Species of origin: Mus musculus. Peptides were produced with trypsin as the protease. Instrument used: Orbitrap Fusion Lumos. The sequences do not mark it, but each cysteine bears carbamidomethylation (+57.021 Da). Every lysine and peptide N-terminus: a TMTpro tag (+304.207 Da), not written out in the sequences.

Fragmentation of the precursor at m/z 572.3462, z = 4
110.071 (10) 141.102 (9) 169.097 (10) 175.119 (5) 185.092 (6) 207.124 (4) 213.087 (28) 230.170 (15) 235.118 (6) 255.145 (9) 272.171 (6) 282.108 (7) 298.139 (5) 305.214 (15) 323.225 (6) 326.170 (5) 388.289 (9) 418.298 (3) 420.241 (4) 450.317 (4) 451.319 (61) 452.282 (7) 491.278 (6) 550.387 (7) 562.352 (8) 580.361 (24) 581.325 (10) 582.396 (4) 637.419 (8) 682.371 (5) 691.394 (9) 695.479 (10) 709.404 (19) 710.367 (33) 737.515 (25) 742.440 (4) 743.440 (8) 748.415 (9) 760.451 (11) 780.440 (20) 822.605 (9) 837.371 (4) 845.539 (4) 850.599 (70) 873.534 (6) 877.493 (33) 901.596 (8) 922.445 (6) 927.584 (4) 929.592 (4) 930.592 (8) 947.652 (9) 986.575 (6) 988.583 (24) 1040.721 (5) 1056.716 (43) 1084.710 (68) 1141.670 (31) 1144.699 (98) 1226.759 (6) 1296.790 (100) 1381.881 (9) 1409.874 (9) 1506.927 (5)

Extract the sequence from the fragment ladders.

The 4+ precursor at m/z 572.3462 corresponds to a neutral mass of 2285.356 Da.

Here is the y series, read from the C-terminus and starting from water plus a proton (19.018):
y1 451.319: +432.301 = K(+304.21)
y2 580.361: +129.042 = E
y3 709.404: +129.043 = E
y4 780.440: +71.036 = A
y5 877.493: +97.053 = P
What remains between the final y ion and the whole peptide (MH+)? 1408.87 = an unassigned stretch

For the b series, read from the N-terminus and start from a proton (1.007):
b1 737.515: +736.508 = K(+304.21) with the terminal +304.21
b2 850.599: +113.084 = L/I
b3 947.652: +97.053 = P
b4 1084.710: +137.058 = H
b6 1296.790: +212.080 = perhaps D + P (order unknown)
b7 1409.874: +113.084 = L/I
b8 1506.927: +97.053 = P

So far the sequence reads KLPH{212.080}LPAEEK, with masses in place of the unread parts. Any L could be I.

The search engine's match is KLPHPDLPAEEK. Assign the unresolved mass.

Gap 212.080 -> PD (212.080)
The whole peptide comes to 2285.357 Da, against 2285.356 measured.

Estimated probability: 0.99
Labelled peaks:
| m/z | ion |
|---|---|
| 110.071 | immonium H |
| 141.102 | int PA-CO |
| 169.097 | int PA |
| 185.092 | int PD-CO |
| 207.124 | int PH-CO |
| 213.087 | int PD |
| 235.118 | int PH |
| 298.139 | int PAE |
| 305.214 | tag ion |
| 326.170 | int PDL |
| 451.319 | y1 |
| 562.352 | y2-H2O |
| 580.361 | y2 |
| 691.394 | y3-H2O |
| 709.404 | y3 |
| 737.515 | b1 |
| 780.440 | y4 |
| 822.605 | a2 |
| 850.599 | b2 |
| 877.493 | y5 |
| 947.652 | b3 |
| 1056.716 | a4 |
| 1084.710 | b4 |
| 1296.790 | b6 |
| 1381.881 | a7 |
| 1409.874 | b7 |
| 1506.927 | b8 |